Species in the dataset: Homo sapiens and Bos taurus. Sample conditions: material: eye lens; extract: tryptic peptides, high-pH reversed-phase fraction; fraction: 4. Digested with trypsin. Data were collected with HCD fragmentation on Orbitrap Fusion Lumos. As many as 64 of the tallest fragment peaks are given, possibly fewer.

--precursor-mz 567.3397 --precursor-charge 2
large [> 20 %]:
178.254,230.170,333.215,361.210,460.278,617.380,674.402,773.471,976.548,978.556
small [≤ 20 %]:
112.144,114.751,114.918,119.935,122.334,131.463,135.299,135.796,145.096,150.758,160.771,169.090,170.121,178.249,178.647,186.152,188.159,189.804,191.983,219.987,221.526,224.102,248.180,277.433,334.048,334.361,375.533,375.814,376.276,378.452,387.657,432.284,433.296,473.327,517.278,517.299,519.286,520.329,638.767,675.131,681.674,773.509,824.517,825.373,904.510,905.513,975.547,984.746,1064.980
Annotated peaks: [(376.276, "y1 +K[TMT6plex]"), (433.296, "y2 +G"), (520.329, "y3 +S"), (617.380, "y4 +P"), (674.402, "y5 +G"), (773.471, "y6 +V"), (361.210, "b1 +[TMT6plex]-M"), (460.278, "b2 +V"), (517.299, "b3 +G"), (333.215, "a1"), (432.284, "a2"), (230.170, "intact tag")]
Proposed peptide: [TMT6plex]-MVGPSGK[TMT6plex], probability 0.99
Formula: C44[13C]8H90N10[15N]2O13S; Theoretical neutral mass: 1132.6680 Da; Precursor error: -2.8 ppm; Cleavages seen: 6 of 6; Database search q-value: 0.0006; Organism: Bos taurus; Observed mass: 1132.665 Da; Order not fixed by the main ion series: none